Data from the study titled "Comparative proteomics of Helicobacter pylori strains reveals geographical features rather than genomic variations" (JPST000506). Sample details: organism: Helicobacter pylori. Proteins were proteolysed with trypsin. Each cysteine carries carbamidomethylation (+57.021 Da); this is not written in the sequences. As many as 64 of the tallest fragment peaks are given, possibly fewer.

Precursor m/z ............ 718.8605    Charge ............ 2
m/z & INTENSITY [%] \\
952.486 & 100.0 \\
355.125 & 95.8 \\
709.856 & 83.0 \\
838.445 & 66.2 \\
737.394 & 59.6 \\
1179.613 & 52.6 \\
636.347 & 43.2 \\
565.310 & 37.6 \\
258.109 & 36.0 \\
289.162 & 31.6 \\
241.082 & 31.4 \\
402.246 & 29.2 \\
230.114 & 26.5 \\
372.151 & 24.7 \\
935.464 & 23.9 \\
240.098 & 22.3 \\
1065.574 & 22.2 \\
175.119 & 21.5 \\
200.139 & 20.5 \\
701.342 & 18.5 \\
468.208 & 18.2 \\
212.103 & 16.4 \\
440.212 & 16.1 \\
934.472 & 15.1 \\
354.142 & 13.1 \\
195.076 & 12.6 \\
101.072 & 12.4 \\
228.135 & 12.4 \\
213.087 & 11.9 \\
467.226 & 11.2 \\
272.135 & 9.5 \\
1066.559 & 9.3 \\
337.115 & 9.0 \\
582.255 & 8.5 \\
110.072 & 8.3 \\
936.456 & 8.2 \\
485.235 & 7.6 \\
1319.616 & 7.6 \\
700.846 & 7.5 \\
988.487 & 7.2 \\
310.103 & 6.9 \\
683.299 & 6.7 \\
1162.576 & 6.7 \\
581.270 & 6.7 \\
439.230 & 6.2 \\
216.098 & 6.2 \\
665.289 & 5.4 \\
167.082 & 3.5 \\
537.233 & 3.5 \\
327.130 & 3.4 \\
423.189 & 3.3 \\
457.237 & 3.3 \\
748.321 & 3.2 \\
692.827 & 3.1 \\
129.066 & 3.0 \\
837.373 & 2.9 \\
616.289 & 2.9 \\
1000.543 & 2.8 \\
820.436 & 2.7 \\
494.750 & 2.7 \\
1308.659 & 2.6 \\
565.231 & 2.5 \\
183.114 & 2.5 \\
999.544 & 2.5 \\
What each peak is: 952.486 (y8+), 355.125 (b3-NH3+), 709.856 (p-H2O++), 838.445 (y7+), 737.394 (y6+), 1179.613 (y10+), 636.347 (y5+), 565.310 (y4+), 258.109 (b2+), 289.162 (y2+), 241.082 (b2-NH3+), 402.246 (y3+), 230.114 (a2+), 372.151 (b3+), 935.464 (y8-NH3+), 240.098 (b2-H2O+), 1065.574 (y9+), 175.119 (y1+), 200.139 (internal NL-CO), 468.208 (b4-NH3+), 934.472 (y8-H2O+), 354.142 (b3-H2O+), 101.072 (a1+), 228.135 (internal NL), 467.226 (b4-H2O+), 272.135 (y2-NH3+), 582.255 (b5-NH3+), 485.235 (b4+), 683.299 (b6-NH3+), 1162.576 (y10-NH3+), 581.270 (b5-H2O+), 216.098 (internal NT), 820.436 (y7-H2O+), 1308.659 (y11+)
Interpretation: QENLNTTAYINR
P(correct): 0.99
Modifications: none
Calculated monoisotopic mass: 1435.7056 Da
Error: +0.6 ppm
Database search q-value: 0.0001
Measured neutral mass: 1435.706 Da
Order not shown by the fragments: none